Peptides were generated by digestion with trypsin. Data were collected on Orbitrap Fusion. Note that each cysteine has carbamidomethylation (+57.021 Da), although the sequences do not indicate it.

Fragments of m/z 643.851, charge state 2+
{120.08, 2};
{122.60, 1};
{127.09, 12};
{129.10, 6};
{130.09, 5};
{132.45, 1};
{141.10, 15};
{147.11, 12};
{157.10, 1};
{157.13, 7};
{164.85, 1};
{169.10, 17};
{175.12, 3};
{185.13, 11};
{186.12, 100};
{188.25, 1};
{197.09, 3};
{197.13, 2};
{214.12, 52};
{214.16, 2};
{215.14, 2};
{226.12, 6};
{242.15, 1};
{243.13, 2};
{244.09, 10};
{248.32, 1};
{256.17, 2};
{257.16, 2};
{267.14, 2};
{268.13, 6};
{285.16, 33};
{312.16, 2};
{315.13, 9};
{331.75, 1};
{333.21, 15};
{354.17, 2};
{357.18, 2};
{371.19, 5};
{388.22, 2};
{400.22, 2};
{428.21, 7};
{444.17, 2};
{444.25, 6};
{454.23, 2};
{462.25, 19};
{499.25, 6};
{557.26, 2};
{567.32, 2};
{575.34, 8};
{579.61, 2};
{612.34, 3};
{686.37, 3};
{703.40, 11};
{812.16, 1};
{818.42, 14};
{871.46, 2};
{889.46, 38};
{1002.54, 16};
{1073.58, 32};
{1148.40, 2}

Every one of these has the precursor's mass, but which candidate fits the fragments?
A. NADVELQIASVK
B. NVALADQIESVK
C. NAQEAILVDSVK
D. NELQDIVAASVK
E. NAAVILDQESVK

B, NVALADQIESVK.

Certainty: 0.99
Peaks accounted for: 147.11 y1, 333.21 y3, 462.25 y4, 575.34 y5, 703.40 y6, 818.42 y7, 889.46 y8, 1002.54 y9, 1073.58 y10, 214.12 b2, 285.16 b3, 129.10 y1-H2O, 130.09 y1-NH3, 444.25 y4-H2O, 686.37 y6-NH3, 197.09 b2-NH3, 267.14 b3-H2O, 268.13 b3-NH3, 186.12 a2, 257.16 a3, 157.13 internal-AL-CO, 185.13 internal-AL, 214.16 internal-QI-CO, 215.14 internal-IE-CO, 242.15 internal-QI, 243.13 internal-IE, 244.09 internal-DQ, 256.17 internal-ALA, 315.13 internal-ADQ, 357.18 internal-DQI, 371.19 internal-QIE, 428.21 internal-LADQ